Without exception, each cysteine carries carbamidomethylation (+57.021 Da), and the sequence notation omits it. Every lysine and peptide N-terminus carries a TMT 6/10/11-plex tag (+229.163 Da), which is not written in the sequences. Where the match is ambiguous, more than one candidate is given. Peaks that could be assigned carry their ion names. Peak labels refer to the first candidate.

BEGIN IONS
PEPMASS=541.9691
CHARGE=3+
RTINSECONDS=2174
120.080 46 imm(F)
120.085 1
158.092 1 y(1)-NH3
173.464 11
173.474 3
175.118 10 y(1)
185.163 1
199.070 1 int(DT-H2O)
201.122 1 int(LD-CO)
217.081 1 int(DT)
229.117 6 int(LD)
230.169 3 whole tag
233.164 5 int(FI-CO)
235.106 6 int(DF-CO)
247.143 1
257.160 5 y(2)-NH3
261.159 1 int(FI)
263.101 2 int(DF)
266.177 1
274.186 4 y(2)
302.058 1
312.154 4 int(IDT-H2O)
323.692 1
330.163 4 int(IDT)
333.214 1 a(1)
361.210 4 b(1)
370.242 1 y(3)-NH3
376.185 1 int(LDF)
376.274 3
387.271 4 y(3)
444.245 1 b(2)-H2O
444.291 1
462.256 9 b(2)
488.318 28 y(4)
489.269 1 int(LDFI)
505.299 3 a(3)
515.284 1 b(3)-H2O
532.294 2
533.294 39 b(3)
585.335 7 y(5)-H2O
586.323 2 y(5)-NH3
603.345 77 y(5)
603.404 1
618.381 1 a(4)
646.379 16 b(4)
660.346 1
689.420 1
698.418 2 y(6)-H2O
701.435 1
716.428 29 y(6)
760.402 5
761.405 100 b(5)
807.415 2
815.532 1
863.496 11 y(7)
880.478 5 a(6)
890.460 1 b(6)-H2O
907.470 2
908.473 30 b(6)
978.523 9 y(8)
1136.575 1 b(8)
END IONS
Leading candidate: MTALDFIDTIVR (confidence 0.99)
Elemental formula: C70[13C]4H123N16[15N]O21S; Calculated monoisotopic mass: 1622.8905 Da; Matched intensity: 92%; Bonds covered: 11 of 11; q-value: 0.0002; From protein: Elongation factor 3 (CTHT_0030910, G0S468); Species: Chaetomium thermophilum; Residues the ladder does not order: none

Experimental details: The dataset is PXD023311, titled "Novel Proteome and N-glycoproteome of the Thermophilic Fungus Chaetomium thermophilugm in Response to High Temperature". Material from Thermochaetoides thermophila was analysed. Experimental condition: strain: CGMCC 3.17990; material: mycelium; medium: CCM medium; time: 3 days growth; temperature: 30, 50 and 55 °C mixed in one TMT set; fraction: 15. Cleavage enzyme: trypsin. Spectra were acquired by HCD fragmentation; the instrument was Q Exactive Plus.